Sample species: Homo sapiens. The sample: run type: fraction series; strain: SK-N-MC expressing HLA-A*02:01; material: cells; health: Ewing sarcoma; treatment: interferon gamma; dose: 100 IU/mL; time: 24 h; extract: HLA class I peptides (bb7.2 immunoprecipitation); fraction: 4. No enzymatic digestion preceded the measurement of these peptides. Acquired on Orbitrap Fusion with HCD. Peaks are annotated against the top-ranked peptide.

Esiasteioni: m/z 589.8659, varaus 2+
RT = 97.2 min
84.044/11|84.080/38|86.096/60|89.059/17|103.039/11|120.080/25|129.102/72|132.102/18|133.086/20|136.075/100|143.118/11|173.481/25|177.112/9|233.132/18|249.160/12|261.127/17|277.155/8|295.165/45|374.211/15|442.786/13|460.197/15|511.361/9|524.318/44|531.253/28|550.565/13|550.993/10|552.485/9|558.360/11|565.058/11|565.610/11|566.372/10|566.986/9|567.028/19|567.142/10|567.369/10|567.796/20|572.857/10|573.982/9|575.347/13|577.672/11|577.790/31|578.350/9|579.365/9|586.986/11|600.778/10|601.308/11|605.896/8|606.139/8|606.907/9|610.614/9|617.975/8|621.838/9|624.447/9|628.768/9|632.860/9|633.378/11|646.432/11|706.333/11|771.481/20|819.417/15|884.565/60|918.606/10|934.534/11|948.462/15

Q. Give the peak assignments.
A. 132.102: y1, 295.165: y2, 578.350: y5, 918.606: y8, 261.127: b2, 374.211: b3, 771.481: b7, 884.565: b8, 442.786: b8++, 524.318: b9++, 277.155: y2-H2O, 233.132: a2, 84.080: imm(K-NH3), 86.096: imm(L/I), 136.075: imm(Y)

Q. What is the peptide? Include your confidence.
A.
#1 M[Oxidation]LLKVGILYI (confidence 99%)

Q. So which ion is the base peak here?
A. It is imm(Y) at m/z 136.075: the immonium ion of tyrosine.